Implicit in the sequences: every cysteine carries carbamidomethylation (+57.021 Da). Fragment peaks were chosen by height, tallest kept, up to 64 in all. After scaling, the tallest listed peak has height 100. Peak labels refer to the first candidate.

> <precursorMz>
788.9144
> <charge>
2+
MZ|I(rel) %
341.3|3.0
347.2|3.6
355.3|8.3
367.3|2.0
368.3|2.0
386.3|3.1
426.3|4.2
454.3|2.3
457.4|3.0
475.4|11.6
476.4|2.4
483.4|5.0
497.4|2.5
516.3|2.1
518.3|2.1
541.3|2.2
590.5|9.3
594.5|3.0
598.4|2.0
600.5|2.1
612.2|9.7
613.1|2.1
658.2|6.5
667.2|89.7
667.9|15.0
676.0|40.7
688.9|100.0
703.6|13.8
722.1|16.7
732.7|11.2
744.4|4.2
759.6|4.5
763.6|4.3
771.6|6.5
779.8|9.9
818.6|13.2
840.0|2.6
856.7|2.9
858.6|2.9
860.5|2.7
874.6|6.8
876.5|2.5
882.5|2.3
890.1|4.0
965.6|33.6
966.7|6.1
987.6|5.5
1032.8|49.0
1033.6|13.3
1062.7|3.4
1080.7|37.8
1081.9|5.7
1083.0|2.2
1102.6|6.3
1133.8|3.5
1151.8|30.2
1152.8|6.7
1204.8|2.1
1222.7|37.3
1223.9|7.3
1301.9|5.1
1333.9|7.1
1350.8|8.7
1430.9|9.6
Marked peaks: 347.2 (y3 +AEK); 475.4 (y4 +K); 590.5 (y5 +D); 703.6 (y6 +I); 818.6 (y7 +D); 965.6 (y8 +F); 483.4 (y8²⁺); 1080.7 (y9 +D); 1151.8 (y10 +A); 1222.7 (y11 +A); 612.2 (y11²⁺); 1350.8 (y12 +Q); 676.0 (y12²⁺); 732.7 (y13²⁺ +I); 355.3 (b3 +LIQ); 426.3 (b4 +A); 497.4 (b5 +A); 759.6 (b7 +DF); 874.6 (b8 +D); 987.6 (b9 +I); 1102.6 (b10 +D); 1301.9 (b12 +KA); 1430.9 (b13 +E); 457.4 (y4-H2O); 1133.8 (y10-H2O); 1204.8 (y11-H2O); 594.5 (b6-H2O); 856.7 (b8-H2O); 779.8 (precursor-H2O²⁺); 476.4 (y4 13C); 966.7 (y8 13C); 1152.8 (y10 13C); 1223.9 (y11 13C)
Ranked matches:
1. LIQAADFDIDKAEK: 99%
Elemental formula: C70H113N17O24; Calculated mass: 1575.8144 Da; Precursor error: -0.1 ppm; Order not fixed by the main ion series: none

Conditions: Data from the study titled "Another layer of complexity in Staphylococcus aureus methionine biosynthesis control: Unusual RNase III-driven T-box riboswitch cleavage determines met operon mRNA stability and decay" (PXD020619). Species sampled: Staphylococcus aureus subsp. aureus str. Newman. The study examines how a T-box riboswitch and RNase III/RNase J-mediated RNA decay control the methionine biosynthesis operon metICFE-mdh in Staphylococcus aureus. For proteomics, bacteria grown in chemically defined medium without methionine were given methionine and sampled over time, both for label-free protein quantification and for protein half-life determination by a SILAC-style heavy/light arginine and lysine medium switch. Sample conditions: strain: Newman; material: cells; medium: chemically defined medium without methionine; treatment: methionine addition after methionine deprivation; dose: 10 mM methionine. Cleaved with trypsin. MS2 resolution: low (0.5 m/z tolerance).